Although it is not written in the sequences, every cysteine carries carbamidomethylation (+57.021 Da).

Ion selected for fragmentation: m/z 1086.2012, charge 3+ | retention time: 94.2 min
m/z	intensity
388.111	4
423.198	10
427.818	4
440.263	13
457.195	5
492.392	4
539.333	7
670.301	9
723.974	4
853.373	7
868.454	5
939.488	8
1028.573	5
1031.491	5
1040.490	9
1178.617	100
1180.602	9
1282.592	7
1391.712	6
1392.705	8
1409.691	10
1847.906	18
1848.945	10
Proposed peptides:
1) EGVHSDEVKNWKPETENVPAAAAEEVPAPR (0.90)
Calculated mass: 3255.5796 Da; Mass error: +0.7 ppm; Matched intensity: 79%; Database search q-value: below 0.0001; Source protein: Dihydrolipoamide acetyltransferase component of pyruvate dehydrogenase complex (LtaPh_3627200, A0A640KUM4); Protein positions: 101-130
Assignments: 423.198 = b4; 440.263 = y4; 457.195 = internal-PETE; 539.333 = y5; 670.301 = internal-PETENV; 853.373 = b8; 868.454 = y8; 939.488 = y9; 1031.491 = b18-NH3++; 1178.617 = y12; 1391.712 = y14; 1392.705 = y14 isotope; 1409.691 = b12; 1847.906 = y18

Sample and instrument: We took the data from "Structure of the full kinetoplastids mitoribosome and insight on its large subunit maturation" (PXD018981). Species listed for the study: Leishmania tarentolae and Trypanosoma cruzi cruzi. Proteins were cut into peptides with trypsin. Acquisition was done on Q Exactive.